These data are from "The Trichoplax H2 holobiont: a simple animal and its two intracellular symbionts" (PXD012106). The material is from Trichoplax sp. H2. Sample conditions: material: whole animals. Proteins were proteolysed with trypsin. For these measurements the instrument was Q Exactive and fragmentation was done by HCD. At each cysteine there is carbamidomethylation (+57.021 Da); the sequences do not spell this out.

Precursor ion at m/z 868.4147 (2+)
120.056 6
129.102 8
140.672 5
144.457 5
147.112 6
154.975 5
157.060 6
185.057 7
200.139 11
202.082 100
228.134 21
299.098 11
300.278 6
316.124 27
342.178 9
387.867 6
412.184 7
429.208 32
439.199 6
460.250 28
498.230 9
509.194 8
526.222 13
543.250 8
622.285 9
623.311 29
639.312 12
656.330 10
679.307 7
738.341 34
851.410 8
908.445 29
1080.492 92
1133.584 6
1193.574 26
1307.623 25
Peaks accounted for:
147.11: y1
460.25: y4
623.31: y5
738.34: y6
908.45: y8
1080.49: y10
1193.57: y11
1307.62: y12
202.08: b2
316.12: b3
429.21: b4
543.25: b5
656.33: b6
129.10: y1-H2O
185.06: b2-NH3
299.10: b3-NH3
412.18: b4-NH3
526.22: b5-NH3
639.31: b6-NH3
200.14: NL-CO internal
228.13: NL internal
342.18: NLN internal
Ranking:
1. NSNLNIGDGIDYGQQK, 99%
Mods: none
Elemental formula: C72H114N22O28
Theoretical neutral mass: 1734.8173 Da
Precursor error: -1.4 ppm
Bond coverage: 10 of 15
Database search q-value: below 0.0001
From protein: Uncharacterized protein (TRIADDRAFT_25747, B3RY05)
Position in protein: 181-196